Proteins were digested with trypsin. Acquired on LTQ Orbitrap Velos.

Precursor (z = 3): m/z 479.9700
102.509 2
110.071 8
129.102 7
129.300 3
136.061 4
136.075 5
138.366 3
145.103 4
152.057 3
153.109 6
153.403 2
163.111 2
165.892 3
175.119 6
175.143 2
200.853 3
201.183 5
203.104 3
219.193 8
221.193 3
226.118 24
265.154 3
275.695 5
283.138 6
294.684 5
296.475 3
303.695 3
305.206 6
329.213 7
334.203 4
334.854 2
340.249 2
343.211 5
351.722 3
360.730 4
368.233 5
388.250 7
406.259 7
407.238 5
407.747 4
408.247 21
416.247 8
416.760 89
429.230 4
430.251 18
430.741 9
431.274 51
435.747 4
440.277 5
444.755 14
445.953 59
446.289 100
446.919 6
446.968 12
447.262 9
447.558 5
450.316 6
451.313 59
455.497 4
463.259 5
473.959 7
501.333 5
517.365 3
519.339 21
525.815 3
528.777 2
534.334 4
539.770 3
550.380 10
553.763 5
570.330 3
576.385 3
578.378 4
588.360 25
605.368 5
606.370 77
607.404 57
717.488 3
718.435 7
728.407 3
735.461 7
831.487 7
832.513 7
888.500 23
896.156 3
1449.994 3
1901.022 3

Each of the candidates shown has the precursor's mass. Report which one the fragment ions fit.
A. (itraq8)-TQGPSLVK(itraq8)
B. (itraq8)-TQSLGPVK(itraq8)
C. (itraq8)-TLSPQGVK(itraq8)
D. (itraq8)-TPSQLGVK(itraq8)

Option C.

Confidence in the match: high
Assignments: 226.118 int(PQ), 275.695 y2++, 283.138 int(PQG), 368.233 y4++, 406.259 b1+, 408.247 y5-NH3++, 416.760 y5++, 451.313 y1+, 473.959 parent-H2O+++, 501.333 b2-H2O+, 519.339 b2+, 550.380 y2+, 578.378 a3+, 588.360 b3-H2O+, 606.370 b3+, 607.404 y3+, 718.435 y4-NH3+, 735.461 y4+, 831.487 b5+, 832.513 y5+, 888.500 b6+